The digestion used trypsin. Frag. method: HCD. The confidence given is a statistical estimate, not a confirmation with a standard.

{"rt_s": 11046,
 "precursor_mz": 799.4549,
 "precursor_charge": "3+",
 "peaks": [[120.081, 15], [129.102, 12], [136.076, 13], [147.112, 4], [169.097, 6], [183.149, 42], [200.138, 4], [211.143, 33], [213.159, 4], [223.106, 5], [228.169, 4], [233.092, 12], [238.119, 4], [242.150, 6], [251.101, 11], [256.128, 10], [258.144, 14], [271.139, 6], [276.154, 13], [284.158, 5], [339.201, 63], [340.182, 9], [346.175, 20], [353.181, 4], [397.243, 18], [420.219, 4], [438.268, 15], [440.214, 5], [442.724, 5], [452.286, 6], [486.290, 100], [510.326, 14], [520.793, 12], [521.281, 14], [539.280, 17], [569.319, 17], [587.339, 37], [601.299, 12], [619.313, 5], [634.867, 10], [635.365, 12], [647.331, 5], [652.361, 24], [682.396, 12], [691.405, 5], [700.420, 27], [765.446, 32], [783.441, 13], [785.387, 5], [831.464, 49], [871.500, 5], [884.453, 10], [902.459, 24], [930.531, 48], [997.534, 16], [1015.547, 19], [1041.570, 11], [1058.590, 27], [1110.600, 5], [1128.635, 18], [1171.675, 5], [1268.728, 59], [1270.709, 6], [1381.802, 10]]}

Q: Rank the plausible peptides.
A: YSLPASPSVILPIQVMLTPLQ(+0.98)K - near certain, 99%

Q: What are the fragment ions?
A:
  129.102 y1-H2O
  136.076 Y immonium
  147.112 y1
  169.097 internal PA
  183.149 internal LP-CO
  211.143 internal LP
  213.159 internal VI
  223.106 a2
  233.092 b2-H2O
  238.119 internal PAS-H2O
  242.150 internal IQ
  251.101 b2
  256.128 internal PAS
  258.144 y2-H2O
  276.154 y2
  284.158 internal PSV
  339.201 internal PIQ
  346.175 b3-H2O
  353.181 internal PASP
  397.243 internal PSVI
  438.268 internal PIQV
  440.214 internal PASPS
  452.286 internal LPIQ
  486.290 y4
  510.326 internal PSVIL
  520.793 y9-H2O^2+
  521.281 y9-NH3^2+
  539.280 internal PASPSV
  587.339 y5
  601.299 b6-H2O
  619.313 b6
  634.867 y11^2+
  635.365 y11^2+ M+1
  682.396 y12-H2O^2+
  691.405 y12^2+
  700.420 y6
  785.387 b8-H2O
  831.464 y7
  884.453 b9-H2O
  902.459 b9
  930.531 y8
  997.534 b10-H2O
  1015.547 b10
  1041.570 y9-NH3
  1058.590 y9
  1128.635 b11
  1171.675 y10
  1268.728 y11
  1381.802 y12